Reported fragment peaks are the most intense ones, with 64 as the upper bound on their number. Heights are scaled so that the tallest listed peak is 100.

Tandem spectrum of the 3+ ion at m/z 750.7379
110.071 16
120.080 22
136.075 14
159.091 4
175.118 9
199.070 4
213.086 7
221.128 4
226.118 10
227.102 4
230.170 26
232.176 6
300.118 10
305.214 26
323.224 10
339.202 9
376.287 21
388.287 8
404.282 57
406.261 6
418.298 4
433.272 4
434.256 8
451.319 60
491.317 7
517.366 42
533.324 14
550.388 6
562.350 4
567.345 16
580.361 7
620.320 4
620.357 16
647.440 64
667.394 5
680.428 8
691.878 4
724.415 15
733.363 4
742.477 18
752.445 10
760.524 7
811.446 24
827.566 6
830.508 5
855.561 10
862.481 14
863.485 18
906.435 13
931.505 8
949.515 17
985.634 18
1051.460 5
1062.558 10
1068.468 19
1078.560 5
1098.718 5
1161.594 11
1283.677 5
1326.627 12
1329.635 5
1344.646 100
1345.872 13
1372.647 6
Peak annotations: 451.319 y1, 305.214 tag ion, 811.446 y5, 120.080 imm. F, 949.515 b6, 620.357 b3, 724.415 y4, 533.324 b2, 862.481 b5, 1161.594 b8-H2O, 931.505 b6-H2O, 434.256 b1, 580.361 y2, 406.261 a1, 1078.560 b7, 667.394 y3, 1283.677 y9-H2O, 562.350 y2-H2O
Proposed peptides:
1) (tmtpro)-EVSELSETFISGSEK(tmtpro)	confident
PTMs: a TMTpro tag on the N-terminus and a TMTpro tag on K15 | Elemental formula: C86[13C]14H162N18[15N]4O35 | Taxon: Mus musculus | Observed mass: 2249.192 Da | Residues whose order the peaks leave open: E4-L5, T8-I10

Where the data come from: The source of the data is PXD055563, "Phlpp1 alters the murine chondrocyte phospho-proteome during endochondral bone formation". The sample under study is from Mus musculus. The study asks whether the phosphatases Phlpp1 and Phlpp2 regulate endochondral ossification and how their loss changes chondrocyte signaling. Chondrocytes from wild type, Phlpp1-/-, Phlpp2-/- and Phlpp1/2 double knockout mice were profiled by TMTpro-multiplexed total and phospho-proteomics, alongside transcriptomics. Sample conditions: material: chondrocytes; extract: total protein (unenriched); fraction: 09. The peptides come from proteins digested with trypsin. Mass spectrometer used: Orbitrap Fusion Lumos.